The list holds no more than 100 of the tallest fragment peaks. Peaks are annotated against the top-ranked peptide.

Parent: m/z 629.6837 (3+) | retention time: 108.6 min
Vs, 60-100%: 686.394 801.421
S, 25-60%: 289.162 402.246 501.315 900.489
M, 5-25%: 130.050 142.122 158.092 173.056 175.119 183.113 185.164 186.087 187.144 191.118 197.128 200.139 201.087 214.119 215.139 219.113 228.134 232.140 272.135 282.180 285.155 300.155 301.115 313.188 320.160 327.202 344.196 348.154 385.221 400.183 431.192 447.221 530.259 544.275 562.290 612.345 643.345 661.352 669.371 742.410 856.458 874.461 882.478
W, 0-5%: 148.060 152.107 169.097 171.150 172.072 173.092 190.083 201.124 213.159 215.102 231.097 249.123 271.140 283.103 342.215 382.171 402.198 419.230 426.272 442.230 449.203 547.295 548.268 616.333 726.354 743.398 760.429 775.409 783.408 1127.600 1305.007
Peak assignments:
| m/z | ion |
|---|---|
| 175.119 | y1 +R |
| 232.140 | y2 +G |
| 289.162 | y3 +G |
| 402.246 | y4 +L |
| 501.315 | y5 +V |
| 686.394 | y7 +GQ |
| 801.421 | y8 +D |
| 900.489 | y9 +V |
| 215.139 | b2 +LT |
| 562.290 | b5 +FAE |
| 661.352 | b6 +V |
| 760.429 | b7 +V |
| 874.461 | b8 +N |
| 158.092 | y1-NH3 |
| 272.135 | y3-NH3 |
| 385.221 | y4-NH3 |
| 612.345 | y6-NH3 |
| 669.371 | y7-NH3 |
| 783.408 | y8-H2O |
| 882.478 | y9-H2O |
| 442.230 | y9-NH3 2+ |
| 197.128 | b2-H2O |
| 344.196 | b3-H2O |
| 544.275 | b5-H2O |
| 643.345 | b6-H2O |
| 742.410 | b7-H2O |
| 856.458 | b8-H2O |
| 187.144 | a2 |
| 173.056 | int. DG |
| 173.092 | int. AE-CO |
| 185.164 | int. IV-CO |
| 186.087 | int. GQ |
| 191.118 | int. FA-CO |
| 200.139 | int. NI-CO |
| 201.087 | int. AE |
| 213.159 | int. IV |
| 214.119 | int. VN |
| 215.102 | int. VD |
| 219.113 | int. FA |
| 228.134 | int. NI |
| 249.123 | int. TF |
| 285.155 | int. GQV |
| 300.155 | int. AEV |
| 301.115 | int. DGQ |
| 313.188 | int. VVN |
| 320.160 | int. TFA |
| 327.202 | int. VNI |
| 348.154 | int. FAE |
| 400.183 | int. VDGQ |
| 426.272 | int. VVNI |
| 447.221 | int. FAEV |
| 449.203 | int. TFAE |
Hits:
1. LTFAEVVNIVDGQVLGGR (high, 99%)
Molecular formula: C84H139N23O26 | Calculated monoisotopic mass: 1886.0262 Da | Intensity explained: 86% | Bond coverage: 13 of 17 | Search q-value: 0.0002 | Protein match: Bacterial regulatory s, gntR family protein (BG04_1775, A0A0B6AY76) | Residues: 72-89 | Precursor neutral mass: 1886.029 Da | Stretches of unproven order: L1-T2, F3-E5, G12-Q13

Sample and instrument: This sample is of Priestia megaterium NBRC 15308 = ATCC 14581 origin. Sample conditions: strain: NBRC 15308 (ATCC 14581). Digest: trypsin. Instrument of acquisition: Q Exactive.